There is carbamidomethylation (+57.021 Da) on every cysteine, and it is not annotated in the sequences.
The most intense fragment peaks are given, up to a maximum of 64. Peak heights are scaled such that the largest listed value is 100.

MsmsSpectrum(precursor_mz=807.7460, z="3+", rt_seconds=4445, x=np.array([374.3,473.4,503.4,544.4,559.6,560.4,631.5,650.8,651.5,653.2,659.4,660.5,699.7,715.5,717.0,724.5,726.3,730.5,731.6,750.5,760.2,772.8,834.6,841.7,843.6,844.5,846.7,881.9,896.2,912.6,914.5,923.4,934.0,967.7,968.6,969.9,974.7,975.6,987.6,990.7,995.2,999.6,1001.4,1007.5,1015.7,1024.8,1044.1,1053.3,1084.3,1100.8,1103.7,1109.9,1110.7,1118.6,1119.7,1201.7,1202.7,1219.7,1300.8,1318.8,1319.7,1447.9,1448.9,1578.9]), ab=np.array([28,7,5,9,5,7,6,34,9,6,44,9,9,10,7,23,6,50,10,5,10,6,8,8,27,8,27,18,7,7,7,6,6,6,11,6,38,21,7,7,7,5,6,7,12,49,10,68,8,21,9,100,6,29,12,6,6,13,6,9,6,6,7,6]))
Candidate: LFLEQGEDSVTVEMIADAVGIGK - very strong, 99%
Mods: none; Precursor error: +0.7 ppm; Explained intensity: 78%; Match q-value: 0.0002; Observed mass: 2420.216 Da; Order not shown by the fragments: L1-E4, G6-V10, V19-G20, G22-K23
Fragment assignments: 374.3: y4+ or b3+, 473.4: y5+, 503.4: b4+, 544.4: y6+, 631.5: b5+, 650.8: b12-H2O++, 659.4: y7+, 660.5: y7+ M+1, 715.5: b13-H2O++, 724.5: b13++, 730.5: y8+, 731.6: y8+ M+1, 843.6: y9+, 844.5: y9+ M+1, 846.7: b15++, 881.9: b16++, 896.2: y18++, 914.5: b8-H2O+, 974.7: y10+, 975.6: y10+ M+1, 1001.4: b9-H2O+, 1015.7: b19-H2O++ or y20-H2O++, 1024.8: y20++ or b19++, 1044.1: b20-H2O++, 1053.3: b20++, 1100.8: b21-H2O++, 1103.7: y11+, 1109.9: b21++, 1118.6: b10+, 1119.7: b10+ M+1, 1201.7: b11-H2O+, 1219.7: b11+, 1318.8: b12+, 1319.7: b12+ M+1

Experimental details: Digestion protease: trypsin. Fragment masses are of low resolution, good to about 0.5 m/z.